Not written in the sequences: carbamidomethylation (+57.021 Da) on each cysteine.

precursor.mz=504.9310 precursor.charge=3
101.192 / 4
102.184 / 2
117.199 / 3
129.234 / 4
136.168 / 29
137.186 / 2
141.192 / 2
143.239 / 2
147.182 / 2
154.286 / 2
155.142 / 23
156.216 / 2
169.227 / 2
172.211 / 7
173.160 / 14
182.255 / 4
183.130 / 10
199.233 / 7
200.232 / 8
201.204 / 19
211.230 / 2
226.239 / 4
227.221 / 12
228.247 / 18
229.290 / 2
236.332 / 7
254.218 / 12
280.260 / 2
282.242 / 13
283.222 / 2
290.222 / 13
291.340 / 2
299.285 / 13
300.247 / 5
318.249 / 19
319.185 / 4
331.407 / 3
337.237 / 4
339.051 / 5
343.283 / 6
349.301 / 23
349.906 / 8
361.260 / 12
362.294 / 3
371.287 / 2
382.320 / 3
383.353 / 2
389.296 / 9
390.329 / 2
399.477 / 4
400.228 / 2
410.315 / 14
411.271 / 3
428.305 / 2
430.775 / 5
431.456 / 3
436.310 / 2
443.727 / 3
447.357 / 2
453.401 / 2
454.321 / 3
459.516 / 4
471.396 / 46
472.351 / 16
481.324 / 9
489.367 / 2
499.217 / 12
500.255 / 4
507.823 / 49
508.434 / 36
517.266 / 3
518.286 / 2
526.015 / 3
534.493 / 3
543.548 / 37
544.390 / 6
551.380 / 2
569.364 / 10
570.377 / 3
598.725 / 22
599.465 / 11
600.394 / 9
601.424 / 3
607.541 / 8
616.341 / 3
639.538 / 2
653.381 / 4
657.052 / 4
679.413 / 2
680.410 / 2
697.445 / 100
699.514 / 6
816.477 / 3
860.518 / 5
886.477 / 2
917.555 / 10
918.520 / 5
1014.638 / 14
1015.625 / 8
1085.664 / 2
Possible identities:
1. EAVQAPGYPEPARK 60%
Measured neutral mass: 1511.771 Da
Peak assignments: nothing assigned

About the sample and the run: Sample conditions: run type: standard. Fragmentation was carried out by HCD. The peptides are synthetic standards.